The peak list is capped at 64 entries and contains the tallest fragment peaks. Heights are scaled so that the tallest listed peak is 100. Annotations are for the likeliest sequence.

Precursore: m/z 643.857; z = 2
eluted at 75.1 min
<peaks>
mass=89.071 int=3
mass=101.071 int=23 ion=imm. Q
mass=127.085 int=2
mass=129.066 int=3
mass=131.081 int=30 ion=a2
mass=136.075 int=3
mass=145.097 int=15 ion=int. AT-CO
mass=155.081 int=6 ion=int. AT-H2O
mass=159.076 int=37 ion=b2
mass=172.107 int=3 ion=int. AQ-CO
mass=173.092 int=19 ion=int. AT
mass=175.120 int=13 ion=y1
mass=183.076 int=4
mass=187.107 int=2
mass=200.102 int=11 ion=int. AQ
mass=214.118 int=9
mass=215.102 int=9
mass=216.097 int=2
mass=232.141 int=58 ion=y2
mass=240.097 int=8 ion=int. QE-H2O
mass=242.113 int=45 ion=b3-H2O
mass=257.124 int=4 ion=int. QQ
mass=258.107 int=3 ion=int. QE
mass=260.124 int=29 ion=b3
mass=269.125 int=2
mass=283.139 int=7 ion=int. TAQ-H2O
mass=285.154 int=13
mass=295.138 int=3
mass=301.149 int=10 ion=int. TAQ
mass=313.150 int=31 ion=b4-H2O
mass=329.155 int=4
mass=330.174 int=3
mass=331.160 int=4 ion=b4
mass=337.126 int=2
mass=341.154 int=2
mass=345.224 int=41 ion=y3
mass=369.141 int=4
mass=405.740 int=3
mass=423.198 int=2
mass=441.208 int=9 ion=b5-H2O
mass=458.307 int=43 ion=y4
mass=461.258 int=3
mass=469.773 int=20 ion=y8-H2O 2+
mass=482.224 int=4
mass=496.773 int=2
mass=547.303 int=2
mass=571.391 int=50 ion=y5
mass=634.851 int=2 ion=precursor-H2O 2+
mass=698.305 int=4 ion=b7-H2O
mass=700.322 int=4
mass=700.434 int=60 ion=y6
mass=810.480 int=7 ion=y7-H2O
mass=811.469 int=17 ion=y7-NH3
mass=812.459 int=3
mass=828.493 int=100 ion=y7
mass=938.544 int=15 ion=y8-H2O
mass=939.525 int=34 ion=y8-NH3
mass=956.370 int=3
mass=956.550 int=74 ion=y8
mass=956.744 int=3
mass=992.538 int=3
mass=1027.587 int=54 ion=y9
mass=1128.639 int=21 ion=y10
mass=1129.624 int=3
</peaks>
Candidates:
1. SATAQQELLLGR (99%)
Modified residues: none
Formula: C54H95N17O19
Calculated mass: 1285.6990 Da
Bonds covered: 10 of 11
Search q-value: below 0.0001
Protein's organism: Chlamydomonas reinhardtii
Neutral mass: 1285.699 Da

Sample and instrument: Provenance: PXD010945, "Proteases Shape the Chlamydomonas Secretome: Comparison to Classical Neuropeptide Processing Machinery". The sample was sourced from Chlamydomonas reinhardtii. Conditions of this sample: material: soluble secretome of mating gametes; extract: SDS-PAGE gel slice, tryptic digest. Enzymatic digestion was performed using trypsin. Source instrument: Orbitrap Fusion.